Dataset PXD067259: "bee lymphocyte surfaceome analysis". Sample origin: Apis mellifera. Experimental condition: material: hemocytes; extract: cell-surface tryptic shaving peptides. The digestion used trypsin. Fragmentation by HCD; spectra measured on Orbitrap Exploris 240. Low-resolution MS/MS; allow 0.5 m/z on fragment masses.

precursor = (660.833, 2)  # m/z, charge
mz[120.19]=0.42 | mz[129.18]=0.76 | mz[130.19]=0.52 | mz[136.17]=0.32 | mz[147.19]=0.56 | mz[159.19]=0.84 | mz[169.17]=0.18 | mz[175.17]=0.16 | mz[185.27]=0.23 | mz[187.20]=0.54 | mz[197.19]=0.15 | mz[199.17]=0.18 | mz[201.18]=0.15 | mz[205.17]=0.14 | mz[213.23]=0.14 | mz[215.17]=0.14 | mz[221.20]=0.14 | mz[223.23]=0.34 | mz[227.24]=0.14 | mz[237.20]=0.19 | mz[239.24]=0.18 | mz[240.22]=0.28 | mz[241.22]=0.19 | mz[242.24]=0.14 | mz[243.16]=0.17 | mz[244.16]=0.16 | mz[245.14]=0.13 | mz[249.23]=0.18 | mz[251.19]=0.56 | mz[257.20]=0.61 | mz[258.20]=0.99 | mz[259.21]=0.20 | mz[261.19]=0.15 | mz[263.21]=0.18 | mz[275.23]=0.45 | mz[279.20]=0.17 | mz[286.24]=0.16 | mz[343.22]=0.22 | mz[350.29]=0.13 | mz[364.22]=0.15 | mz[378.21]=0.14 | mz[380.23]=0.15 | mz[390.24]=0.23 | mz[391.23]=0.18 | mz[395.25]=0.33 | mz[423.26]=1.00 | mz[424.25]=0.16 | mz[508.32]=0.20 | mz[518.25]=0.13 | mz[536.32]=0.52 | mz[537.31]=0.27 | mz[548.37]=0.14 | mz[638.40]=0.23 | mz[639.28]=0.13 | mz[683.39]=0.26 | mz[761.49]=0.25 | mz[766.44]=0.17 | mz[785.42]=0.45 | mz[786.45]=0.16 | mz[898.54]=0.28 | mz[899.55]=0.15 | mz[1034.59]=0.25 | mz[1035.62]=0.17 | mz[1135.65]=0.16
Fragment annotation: 120.19 = immonium F, 129.18 = y(1)-H2O, 147.19 = y(1), 159.19 = a(2), 169.17 = b(2)-H2O, 187.20 = b(2), 257.20 = y(2)-H2O, 258.20 = a(3), 275.23 = y(2), 286.24 = b(3), 390.24 = y(3), 395.25 = a(4), 423.26 = b(4), 424.25 = b(4) M+1, 508.32 = a(5), 518.25 = b(5)-H2O or y(8) 2+, 536.32 = b(5), 537.31 = y(4), 638.40 = y(5), 683.39 = b(6), 766.44 = b(7)-H2O, 785.42 = y(6), 786.45 = y(6) M+1, 898.54 = y(7), 899.55 = y(7) M+1, 1035.62 = y(8)
What it could be: {"DAVHLFTFDQK": "99%"}
Mods: none; Elemental formula: C61H89N15O18; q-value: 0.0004; Taxon: Apis mellifera; Specificity: one end was not made by the enzyme; Residues whose order the peaks leave open: D1-A2